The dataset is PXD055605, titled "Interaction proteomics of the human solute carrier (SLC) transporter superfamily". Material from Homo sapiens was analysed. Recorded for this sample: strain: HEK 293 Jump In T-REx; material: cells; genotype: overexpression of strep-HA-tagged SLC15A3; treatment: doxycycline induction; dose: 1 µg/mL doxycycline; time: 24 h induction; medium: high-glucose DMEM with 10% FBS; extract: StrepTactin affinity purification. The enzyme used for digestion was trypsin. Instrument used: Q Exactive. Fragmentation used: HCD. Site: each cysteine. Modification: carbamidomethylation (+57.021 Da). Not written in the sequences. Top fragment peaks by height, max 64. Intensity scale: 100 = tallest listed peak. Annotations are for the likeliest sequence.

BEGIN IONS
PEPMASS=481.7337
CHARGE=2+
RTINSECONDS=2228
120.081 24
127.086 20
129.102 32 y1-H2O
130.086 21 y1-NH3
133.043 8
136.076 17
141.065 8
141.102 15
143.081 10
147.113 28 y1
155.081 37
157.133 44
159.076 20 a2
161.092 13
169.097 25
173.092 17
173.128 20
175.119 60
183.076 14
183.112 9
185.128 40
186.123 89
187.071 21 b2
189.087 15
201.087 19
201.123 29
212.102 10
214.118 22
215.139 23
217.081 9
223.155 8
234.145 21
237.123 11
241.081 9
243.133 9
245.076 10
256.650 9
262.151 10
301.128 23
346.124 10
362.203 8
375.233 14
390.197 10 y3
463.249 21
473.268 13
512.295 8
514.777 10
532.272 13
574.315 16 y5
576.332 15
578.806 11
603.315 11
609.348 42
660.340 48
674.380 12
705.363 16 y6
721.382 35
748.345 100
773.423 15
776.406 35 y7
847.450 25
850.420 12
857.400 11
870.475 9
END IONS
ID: GEAMALNEK
Certainty: probable
Other possibilities: none found
Formula: C39H67N11O15S
Calculated mass: 961.4539 Da
Matched intensity: 15%
Bond coverage: 5 of 8
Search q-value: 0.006
Neutral mass: 961.453 Da
Stretches of unproven order: G1-E2, A5-L6, N7-E8